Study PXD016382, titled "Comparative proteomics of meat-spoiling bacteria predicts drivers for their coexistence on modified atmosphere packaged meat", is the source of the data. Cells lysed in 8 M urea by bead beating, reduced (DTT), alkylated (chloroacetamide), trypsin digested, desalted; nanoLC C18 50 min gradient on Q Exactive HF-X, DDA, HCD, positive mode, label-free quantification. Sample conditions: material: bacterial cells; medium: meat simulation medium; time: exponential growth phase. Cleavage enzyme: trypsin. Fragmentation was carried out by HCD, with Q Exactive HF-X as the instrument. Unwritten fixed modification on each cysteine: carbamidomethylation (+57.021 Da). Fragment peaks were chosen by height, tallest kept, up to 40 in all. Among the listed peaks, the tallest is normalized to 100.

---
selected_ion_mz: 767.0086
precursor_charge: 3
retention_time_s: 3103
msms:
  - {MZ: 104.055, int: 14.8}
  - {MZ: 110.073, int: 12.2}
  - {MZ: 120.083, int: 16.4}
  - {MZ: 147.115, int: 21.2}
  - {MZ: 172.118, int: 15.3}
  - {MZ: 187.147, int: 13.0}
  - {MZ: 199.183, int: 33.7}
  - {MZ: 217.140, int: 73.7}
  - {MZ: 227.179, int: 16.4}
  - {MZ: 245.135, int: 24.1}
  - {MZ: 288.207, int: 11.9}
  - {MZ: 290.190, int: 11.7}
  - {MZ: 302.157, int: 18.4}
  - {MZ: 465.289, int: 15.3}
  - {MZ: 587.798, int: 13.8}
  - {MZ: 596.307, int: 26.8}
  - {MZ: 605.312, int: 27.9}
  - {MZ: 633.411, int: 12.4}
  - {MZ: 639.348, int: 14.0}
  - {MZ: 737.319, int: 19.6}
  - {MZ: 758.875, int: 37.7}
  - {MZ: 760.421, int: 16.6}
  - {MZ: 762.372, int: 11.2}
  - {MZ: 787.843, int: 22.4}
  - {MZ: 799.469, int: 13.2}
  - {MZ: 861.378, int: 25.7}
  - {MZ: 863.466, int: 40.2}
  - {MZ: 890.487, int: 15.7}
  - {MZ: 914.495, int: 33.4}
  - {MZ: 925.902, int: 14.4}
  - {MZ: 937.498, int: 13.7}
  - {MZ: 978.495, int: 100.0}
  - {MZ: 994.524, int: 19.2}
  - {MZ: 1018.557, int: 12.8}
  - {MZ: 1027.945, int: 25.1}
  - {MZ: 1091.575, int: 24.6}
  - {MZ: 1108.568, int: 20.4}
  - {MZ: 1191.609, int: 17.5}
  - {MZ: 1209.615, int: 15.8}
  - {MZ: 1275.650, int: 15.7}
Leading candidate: MLGFEFTGEGDESHSEEELR (90%)
Mods: none | Chemical formula: C97H143N25O38S | Theoretical neutral mass: 2297.9747 Da | Mass error: +12.7 ppm | Observed mass: 2298.004 Da | Order not fixed by the main ion series: M1-L2, G8-H14, S15-E18, L19-R20
Peak annotations: {"y2 +LR": 288.207, "y6": 762.372, "y13++": 737.319, "y14++ +T": 787.843, "y15++ +F": 861.378, "y16++ +E": 925.902, "y18++ +GF": 1027.945, "b2 +ML": 245.135, "b3 +G": 302.157, "a2": 217.140, "Imm-M": 104.055, "Imm-H": 110.073, "Imm-F": 120.083}